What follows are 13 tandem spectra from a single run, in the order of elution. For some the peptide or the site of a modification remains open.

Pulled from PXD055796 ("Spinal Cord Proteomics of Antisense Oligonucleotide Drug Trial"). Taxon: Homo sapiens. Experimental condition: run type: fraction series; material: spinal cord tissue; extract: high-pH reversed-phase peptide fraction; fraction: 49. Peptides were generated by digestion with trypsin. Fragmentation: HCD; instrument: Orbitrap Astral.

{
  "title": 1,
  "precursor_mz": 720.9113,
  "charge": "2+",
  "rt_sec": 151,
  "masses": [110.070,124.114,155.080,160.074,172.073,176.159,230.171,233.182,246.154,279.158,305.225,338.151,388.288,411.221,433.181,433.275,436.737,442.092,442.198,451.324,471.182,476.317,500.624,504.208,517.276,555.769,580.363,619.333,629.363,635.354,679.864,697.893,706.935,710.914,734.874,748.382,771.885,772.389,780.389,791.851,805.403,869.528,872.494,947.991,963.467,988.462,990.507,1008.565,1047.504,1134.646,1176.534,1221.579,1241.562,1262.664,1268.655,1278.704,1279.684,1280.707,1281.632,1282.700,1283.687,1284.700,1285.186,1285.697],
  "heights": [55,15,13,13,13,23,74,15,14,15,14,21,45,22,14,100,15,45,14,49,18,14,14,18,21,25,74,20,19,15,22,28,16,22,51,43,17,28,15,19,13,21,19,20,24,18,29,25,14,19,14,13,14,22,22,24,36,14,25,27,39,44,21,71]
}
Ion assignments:
- y(1) +K(+304.21), 451.324
- y(2) +E, 580.363
- y(6), 1008.565
- b(1) +(+304.21)-Q, 433.275
- b(3) +AD, 619.333
- b(4) +E, 748.382
- b(6) +IE, 990.507
- a(2), 476.317
Possible sequences: {"(+304.21)-QADEIEK(+304.21)": "40%"}

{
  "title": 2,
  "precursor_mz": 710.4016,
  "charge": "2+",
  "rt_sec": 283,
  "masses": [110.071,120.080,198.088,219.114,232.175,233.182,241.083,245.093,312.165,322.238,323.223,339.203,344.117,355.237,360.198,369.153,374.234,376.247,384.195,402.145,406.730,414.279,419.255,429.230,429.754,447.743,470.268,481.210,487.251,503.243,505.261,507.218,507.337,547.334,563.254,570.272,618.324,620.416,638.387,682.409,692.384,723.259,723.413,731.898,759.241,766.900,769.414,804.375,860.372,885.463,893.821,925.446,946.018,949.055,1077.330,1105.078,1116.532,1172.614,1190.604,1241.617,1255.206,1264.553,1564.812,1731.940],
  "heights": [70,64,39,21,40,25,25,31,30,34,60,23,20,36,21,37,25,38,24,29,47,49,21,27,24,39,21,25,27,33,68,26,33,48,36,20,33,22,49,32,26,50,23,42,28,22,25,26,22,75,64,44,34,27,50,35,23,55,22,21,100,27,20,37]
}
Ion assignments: -
Possible sequences: unidentified

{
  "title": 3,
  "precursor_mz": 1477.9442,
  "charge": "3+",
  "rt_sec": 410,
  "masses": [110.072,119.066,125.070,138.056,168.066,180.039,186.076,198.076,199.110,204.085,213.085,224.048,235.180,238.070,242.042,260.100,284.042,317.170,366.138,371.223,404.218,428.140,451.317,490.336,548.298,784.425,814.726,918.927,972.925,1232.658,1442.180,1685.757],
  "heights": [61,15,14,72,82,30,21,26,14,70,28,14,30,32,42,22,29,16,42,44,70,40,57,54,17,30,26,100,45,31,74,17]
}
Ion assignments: -
Possible sequences: unknown

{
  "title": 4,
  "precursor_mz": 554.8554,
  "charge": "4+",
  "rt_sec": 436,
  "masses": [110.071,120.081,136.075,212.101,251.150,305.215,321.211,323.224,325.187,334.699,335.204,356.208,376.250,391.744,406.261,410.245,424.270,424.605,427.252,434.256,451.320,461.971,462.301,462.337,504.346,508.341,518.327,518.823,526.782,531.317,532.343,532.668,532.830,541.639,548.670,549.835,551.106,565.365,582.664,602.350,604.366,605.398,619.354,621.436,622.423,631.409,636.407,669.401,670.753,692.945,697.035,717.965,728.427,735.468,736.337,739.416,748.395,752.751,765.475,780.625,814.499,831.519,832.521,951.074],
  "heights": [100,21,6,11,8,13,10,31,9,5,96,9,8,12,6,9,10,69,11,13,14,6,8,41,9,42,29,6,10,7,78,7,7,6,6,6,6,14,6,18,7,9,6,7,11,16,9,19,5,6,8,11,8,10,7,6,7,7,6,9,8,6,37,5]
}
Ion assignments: -
Possible sequences: not identified

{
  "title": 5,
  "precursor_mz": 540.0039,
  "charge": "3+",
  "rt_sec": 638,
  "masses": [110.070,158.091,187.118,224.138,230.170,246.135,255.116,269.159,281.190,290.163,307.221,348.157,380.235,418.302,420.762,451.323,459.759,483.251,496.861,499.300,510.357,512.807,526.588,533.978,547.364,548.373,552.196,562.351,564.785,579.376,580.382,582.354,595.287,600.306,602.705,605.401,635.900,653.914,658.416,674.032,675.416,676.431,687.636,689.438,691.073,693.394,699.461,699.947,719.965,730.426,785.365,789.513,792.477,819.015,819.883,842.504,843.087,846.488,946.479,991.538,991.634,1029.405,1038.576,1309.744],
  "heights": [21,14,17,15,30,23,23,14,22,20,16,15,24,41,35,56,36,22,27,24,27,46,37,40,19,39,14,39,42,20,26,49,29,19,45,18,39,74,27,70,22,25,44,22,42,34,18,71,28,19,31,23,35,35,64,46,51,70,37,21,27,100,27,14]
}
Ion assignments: -
Possible sequences: unassigned

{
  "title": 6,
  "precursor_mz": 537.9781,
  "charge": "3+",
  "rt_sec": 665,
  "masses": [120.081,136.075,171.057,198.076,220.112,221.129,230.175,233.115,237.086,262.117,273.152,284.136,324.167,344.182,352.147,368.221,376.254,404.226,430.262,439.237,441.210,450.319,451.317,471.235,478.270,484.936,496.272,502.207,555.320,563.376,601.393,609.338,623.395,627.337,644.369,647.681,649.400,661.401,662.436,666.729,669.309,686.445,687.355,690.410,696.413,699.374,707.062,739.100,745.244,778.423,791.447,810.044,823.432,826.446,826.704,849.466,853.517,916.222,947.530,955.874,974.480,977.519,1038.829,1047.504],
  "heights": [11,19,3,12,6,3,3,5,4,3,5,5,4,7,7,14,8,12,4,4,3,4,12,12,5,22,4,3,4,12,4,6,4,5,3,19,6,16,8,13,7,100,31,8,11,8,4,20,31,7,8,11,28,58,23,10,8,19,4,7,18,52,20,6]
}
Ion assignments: -
Possible sequences: not identified

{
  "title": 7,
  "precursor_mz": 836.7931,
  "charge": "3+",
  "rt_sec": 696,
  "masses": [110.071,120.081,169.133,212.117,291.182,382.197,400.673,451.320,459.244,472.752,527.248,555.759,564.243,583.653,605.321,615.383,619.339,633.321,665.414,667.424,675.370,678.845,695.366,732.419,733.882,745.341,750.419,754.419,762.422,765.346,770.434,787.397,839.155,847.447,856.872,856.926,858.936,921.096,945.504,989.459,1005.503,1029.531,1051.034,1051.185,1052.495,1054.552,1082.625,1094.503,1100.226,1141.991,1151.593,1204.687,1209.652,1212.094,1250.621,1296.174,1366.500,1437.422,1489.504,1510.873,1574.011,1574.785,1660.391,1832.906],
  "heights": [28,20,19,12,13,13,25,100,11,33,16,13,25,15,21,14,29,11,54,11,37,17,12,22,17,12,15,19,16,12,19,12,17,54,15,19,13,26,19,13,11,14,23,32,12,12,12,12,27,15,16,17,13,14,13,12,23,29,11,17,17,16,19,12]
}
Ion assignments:
- y(1) +K(+304.21), 451.320
- y(3) +DV, 665.414
- b(3) +(+304.21)-NAE, 619.339
- b(4) +L, 732.419
- b(5) +D, 847.447
Possible sequences: {"(+304.21)-NAELDPVTTEEQVLDVK(+304.21)": "80%"}

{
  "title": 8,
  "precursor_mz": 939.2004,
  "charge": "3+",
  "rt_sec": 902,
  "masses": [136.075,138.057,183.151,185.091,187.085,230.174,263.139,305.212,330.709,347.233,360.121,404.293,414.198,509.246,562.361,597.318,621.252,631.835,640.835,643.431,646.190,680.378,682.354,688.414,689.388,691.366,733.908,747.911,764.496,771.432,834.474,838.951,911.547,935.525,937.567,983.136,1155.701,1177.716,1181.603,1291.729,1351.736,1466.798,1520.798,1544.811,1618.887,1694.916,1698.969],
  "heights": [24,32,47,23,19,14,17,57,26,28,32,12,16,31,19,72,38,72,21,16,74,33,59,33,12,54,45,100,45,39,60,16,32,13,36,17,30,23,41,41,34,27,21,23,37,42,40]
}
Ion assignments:
- y(3)^2 +ELK(+304.21), 347.233
- y(4) +A, 764.496
- y(5) +F, 911.547
- b(7)^2, 597.318
- b(8)^2 +S, 640.835
- b(9)^2 +T, 691.366
- b(10)^2 +I, 747.911
- b(12) +IS, 1694.916
- b(3)-NH3, 688.414
- b(8)-H2O^2, 631.835
- b(9)-H2O^2, 682.354
- b(12)-H2O^2, 838.951
- whole tag, 305.212
Possible sequences: {"(+304.21)-RPFSQC(+57.02)LSTIISPLFAELK(+304.21)": "50%"}

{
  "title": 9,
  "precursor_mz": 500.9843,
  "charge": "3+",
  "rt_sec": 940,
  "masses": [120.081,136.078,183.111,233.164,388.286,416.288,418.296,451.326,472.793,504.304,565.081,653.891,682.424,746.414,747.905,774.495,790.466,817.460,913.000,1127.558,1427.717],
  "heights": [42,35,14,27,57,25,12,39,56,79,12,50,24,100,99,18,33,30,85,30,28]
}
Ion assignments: -
Possible sequences: unassigned

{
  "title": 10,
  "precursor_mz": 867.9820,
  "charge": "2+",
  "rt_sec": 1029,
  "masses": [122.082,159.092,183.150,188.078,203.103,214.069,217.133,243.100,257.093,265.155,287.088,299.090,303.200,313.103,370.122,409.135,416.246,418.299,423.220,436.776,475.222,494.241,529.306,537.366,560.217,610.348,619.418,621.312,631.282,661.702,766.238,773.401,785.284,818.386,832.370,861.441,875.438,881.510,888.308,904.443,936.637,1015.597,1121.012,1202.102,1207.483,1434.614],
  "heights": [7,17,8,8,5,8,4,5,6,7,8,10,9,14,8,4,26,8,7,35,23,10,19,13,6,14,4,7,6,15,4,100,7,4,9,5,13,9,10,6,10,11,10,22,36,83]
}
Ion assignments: -
Possible sequences: unidentified

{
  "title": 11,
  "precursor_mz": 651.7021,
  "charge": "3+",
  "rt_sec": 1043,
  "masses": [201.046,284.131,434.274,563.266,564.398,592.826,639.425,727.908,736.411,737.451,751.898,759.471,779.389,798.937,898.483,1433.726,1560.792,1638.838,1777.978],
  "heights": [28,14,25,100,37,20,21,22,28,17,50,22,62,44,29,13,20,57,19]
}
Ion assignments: -
Possible sequences: unidentified

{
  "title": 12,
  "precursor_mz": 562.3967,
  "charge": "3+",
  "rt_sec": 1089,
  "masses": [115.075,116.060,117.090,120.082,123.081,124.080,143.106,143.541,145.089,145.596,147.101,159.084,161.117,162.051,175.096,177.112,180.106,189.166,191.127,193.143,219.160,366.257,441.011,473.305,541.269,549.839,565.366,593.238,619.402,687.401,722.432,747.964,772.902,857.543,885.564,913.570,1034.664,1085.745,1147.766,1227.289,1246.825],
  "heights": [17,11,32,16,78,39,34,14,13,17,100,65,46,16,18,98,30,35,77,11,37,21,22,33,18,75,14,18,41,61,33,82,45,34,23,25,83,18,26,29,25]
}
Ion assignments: -
Possible sequences: unknown

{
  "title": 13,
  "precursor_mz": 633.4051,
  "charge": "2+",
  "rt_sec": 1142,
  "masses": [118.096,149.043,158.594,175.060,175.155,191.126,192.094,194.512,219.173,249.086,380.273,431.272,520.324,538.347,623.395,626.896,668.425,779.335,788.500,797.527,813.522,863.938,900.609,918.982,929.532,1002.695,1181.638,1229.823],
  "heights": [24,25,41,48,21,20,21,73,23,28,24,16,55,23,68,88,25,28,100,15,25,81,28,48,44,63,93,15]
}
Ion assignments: -
Possible sequences: unknown